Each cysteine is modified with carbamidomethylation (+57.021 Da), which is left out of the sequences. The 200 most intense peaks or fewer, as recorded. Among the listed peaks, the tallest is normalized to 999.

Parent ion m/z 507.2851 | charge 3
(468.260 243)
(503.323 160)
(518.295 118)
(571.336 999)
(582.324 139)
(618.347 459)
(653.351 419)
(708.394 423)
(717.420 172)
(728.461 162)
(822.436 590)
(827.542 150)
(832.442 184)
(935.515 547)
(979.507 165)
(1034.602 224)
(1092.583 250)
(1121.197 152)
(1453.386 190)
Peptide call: LTAAEVLNHPWIR
Confidence: near certain, 99%
Modifications: none
Intensity explained: 62%
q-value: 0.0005
Measured neutral mass: 1518.833 Da
Residues the ladder does not order: L1-T2, P10-R13
Ions assigned: 468.26: y7++, 571.34: y4, 582.32: y9++, 653.35: y11++, 708.39: y5, 822.44: y6, 935.52: y7, 1034.60: y8

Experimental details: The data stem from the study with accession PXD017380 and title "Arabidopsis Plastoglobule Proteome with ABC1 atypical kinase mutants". The analysed material came from Arabidopsis thaliana. The sample: strain: Col-0; time: 2.5 weeks growth; medium: soil, 16 hour photoperiod. enzyme=trypsin. The data come from Q Exactive.